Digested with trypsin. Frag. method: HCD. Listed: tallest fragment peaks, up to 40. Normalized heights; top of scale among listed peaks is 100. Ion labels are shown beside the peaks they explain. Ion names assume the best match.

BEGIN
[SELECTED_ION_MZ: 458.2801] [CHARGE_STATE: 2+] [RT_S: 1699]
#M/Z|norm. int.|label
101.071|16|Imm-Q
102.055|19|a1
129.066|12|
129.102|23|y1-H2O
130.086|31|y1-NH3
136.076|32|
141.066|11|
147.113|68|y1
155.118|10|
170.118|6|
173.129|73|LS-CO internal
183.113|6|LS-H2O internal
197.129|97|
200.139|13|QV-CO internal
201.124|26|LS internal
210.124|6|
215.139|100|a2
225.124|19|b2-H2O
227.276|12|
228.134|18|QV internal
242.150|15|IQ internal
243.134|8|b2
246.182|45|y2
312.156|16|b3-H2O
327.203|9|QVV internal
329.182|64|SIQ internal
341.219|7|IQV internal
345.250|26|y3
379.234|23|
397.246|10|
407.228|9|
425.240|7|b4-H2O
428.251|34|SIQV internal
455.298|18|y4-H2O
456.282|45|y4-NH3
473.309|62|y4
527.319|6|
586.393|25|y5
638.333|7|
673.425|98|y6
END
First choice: ELSIQVVK (0.99)
Modifications: none; Formula: C41H74N10O13; Theoretical neutral mass: 914.5437 Da; Error: +2.1 ppm; Explained intensity: 79%; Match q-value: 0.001; Observed mass: 914.546 Da; Cleavage: one end was not made by the enzyme